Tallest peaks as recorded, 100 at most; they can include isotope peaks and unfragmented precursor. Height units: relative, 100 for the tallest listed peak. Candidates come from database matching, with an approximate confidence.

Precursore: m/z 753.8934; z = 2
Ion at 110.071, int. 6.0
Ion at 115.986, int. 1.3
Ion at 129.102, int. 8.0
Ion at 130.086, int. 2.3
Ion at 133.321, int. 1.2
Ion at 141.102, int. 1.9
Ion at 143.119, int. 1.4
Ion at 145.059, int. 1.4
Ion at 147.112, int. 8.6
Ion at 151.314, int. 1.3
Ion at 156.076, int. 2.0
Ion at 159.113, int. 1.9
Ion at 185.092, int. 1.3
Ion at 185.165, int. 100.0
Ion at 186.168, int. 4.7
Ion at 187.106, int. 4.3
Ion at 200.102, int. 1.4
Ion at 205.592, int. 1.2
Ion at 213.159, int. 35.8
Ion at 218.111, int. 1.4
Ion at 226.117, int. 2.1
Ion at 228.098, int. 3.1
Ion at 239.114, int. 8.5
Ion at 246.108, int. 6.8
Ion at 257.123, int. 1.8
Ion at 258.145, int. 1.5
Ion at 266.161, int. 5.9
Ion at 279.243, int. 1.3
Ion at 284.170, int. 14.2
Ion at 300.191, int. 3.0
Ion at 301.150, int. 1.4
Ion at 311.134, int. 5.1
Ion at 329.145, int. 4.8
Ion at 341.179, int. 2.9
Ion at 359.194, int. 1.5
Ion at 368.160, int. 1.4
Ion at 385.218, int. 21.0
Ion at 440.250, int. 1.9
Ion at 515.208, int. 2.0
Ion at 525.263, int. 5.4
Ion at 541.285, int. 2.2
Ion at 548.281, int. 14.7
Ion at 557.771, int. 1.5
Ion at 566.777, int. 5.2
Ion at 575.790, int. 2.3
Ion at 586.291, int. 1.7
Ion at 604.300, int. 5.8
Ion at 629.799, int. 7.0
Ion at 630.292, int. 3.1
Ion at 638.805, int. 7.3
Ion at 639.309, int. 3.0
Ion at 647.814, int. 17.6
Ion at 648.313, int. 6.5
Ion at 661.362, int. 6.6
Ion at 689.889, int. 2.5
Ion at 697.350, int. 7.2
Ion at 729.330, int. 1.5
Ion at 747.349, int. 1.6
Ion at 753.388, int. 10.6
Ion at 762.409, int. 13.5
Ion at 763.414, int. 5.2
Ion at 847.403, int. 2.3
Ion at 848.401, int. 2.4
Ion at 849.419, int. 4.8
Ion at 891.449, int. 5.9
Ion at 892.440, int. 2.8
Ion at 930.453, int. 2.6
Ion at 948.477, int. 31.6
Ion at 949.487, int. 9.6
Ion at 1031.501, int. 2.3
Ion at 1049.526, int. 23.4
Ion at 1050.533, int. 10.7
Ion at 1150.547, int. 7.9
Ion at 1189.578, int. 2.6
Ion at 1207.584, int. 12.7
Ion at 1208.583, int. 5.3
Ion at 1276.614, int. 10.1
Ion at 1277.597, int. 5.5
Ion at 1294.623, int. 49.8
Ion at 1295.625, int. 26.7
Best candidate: LVSGTTGETLYTHK
Chance of being right: 99%
Also possible: none
Modifications: none
Calculated mass: 1505.7726 Da
Bonds covered: 13 of 13
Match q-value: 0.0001
Protein: acid phosphatase (TGGT1_219320, S7V1S3)
Taxon: Toxoplasma gondii
Measured neutral mass: 1505.772 Da
Peaks accounted for: [(185.165, "a2"), (1294.623, "y12"), (213.159, "b2"), (948.477, "y8"), (1295.625, "y12 M+1"), (1049.526, "y9"), (385.218, "y3"), (647.814, "y12(2+)"), (548.281, "y4"), (284.170, "y2"), (762.409, "y6"), (1207.584, "y11"), (1050.533, "y9 M+1"), (1276.614, "y12-18"), (949.487, "y8 M+1"), (147.112, "y1"), (239.114, "int. TH"), (129.102, "y1-18"), (638.805, "y12-18(2+)"), (697.350, "y13(2+)"), (246.108, "int. SGT"), (661.362, "y5"), (648.313, "y12(2+) M+1"), (110.071, "H immonium"), (891.449, "y7"), (266.161, "y2-18"), (604.300, "y11(2+)"), (1277.597, "y12-17"), (525.263, "y9(2+)"), (1208.583, "y11 M+1"), (566.777, "y10-18(2+)"), (763.414, "y6 M+1"), (186.168, "a2 M+1"), (187.106, "int. VS"), (228.098, "int. SGT-18"), (300.191, "b3"), (639.309, "y12-18(2+) M+1"), (930.453, "y8-18"), (1189.578, "y11-18"), (130.086, "y1-17"), (575.790, "y10(2+)"), (1031.501, "y9-18"), (159.113, "int. VS-28"), (440.250, "b5-18"), (145.059, "int. SG")]

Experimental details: The biological material was derived from Toxoplasma gondii GT1. RON4 immunoprecipitate run into SDS-PAGE gel, in-gel trypsin digestion, nanoLC (Easy nLC 1000, C18) on Q Exactive Plus Orbitrap. Digestion of the proteins employed trypsin. The instrument used was Q Exactive Plus.